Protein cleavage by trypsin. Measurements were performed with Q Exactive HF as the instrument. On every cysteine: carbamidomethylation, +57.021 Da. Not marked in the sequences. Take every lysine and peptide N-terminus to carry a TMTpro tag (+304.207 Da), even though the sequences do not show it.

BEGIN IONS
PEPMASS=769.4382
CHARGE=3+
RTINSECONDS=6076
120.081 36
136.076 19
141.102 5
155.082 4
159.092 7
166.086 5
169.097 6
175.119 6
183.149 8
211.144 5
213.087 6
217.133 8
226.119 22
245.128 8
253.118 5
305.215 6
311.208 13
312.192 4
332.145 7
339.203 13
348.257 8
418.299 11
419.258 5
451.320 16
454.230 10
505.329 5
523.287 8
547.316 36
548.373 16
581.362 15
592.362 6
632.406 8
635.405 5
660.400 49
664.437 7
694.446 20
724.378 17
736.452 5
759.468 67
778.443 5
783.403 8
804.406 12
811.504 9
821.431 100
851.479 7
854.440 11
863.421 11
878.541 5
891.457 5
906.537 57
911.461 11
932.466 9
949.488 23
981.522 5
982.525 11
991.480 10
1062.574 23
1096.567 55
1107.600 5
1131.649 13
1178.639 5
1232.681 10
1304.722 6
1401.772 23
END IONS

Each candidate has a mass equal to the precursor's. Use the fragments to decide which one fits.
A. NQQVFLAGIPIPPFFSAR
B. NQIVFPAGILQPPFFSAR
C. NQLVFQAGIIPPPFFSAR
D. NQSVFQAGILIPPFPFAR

Best fit: B

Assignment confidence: 0.99
Peak identities:
| m/z | ion |
|---|---|
| 120.081 | imm F |
| 141.102 | PA-CO internal |
| 169.097 | PA internal |
| 175.119 | y1 |
| 217.133 | FP-CO internal |
| 226.119 | QP internal |
| 245.128 | FP internal |
| 305.215 | tag ion |
| 339.203 | LQP internal |
| 419.258 | b1 |
| 547.316 | b2 |
| 632.406 | a3 |
| 660.400 | b3 |
| 724.378 | y6 |
| 759.468 | b4 |
| 804.406 | y7-NH3 |
| 821.431 | y7 |
| 878.541 | a5 |
| 906.537 | b5 |
| 932.466 | y8-NH3 |
| 949.488 | y8 |
| 1062.574 | y9 |
| 1131.649 | b8 |
| 1232.681 | y11 |